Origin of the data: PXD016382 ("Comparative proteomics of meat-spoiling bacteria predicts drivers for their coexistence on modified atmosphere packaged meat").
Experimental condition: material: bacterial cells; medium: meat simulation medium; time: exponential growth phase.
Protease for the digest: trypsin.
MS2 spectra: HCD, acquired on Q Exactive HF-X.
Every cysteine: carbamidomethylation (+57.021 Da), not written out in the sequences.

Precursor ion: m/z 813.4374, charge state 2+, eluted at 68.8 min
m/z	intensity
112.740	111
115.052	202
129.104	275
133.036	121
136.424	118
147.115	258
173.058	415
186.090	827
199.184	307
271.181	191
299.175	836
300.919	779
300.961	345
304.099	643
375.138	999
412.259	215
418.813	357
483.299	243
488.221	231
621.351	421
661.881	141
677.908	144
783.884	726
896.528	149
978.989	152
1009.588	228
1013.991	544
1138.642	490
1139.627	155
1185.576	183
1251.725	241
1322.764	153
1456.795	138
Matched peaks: 147.12 y1, 621.35 y5, 896.53 y7, 1009.59 y8, 1138.64 y9, 1251.73 y10, 1322.76 y11, 661.88 y11 2+, 173.06 b1, 304.10 b2, 375.14 b3, 488.22 b4, 129.10 y1-H2O
Top candidate: (carb)-EMAIELFKPFVMK
P(correct): 90%
Calculated monoisotopic mass: 1624.8357 Da | Error: +15.1 ppm | Share of listed intensity explained: 41% | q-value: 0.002 | Order not shown by the fragments: F7-K8, P9-M12